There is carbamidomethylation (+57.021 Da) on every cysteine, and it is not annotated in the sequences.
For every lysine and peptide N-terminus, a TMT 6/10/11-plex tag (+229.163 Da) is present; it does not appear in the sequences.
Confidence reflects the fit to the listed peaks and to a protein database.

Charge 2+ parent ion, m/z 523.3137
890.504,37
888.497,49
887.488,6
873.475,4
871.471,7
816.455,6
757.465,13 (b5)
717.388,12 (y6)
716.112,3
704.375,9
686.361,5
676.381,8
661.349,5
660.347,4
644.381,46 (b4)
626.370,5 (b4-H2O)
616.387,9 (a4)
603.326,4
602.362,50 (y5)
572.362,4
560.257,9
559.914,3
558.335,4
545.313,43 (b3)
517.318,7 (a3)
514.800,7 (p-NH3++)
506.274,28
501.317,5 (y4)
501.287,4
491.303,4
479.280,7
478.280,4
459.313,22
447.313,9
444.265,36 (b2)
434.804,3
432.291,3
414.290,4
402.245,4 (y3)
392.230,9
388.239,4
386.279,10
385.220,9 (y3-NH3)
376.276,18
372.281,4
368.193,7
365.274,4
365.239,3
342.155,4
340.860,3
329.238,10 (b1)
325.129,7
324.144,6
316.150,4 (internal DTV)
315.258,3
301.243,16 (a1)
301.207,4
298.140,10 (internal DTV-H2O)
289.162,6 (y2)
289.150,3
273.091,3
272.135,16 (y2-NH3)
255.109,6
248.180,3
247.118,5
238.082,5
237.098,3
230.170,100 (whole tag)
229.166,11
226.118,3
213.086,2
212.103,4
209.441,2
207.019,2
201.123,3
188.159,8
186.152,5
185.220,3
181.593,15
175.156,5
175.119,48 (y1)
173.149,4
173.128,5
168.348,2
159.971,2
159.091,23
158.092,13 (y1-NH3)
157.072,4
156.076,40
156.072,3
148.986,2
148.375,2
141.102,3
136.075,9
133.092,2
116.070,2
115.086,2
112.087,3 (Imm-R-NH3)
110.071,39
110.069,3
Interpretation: VDTVLNR
Posterior probability: 99%
Next best: none found
Calculated mass: 1044.6130 Da | Intensity explained: 45% | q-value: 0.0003 | Order taken from the database: none

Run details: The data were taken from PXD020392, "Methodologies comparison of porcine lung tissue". In terms of species, the sample is from Sus scrofa domesticus. Experimental condition: material: lung tissue; tmt mix: control and hydrogen sulfide inhalation lung samples; fraction: fraction 4. Proteins were cut into peptides with trypsin. How were the spectra acquired? On Orbitrap Fusion Lumos, using HCD.